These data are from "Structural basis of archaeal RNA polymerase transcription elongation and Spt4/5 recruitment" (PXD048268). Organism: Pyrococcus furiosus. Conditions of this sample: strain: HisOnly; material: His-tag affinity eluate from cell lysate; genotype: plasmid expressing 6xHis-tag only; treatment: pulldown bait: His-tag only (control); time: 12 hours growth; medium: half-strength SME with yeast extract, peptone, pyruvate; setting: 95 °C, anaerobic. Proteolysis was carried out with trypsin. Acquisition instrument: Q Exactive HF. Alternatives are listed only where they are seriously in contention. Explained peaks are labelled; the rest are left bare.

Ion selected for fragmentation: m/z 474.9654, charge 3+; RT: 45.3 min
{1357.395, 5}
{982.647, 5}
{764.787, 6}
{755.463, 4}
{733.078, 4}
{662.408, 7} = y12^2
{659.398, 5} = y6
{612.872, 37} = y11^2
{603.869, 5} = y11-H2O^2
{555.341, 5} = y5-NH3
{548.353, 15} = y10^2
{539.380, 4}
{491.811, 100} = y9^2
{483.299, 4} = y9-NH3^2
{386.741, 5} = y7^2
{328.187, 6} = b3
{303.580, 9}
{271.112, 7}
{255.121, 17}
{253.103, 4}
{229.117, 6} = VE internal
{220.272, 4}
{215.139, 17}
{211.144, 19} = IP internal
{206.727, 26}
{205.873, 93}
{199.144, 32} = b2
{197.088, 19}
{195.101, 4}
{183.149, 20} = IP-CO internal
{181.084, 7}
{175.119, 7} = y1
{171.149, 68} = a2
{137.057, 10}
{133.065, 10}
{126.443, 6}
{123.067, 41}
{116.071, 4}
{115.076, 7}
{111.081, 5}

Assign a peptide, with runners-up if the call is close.
1. VVEIPLLSGIARR [secure]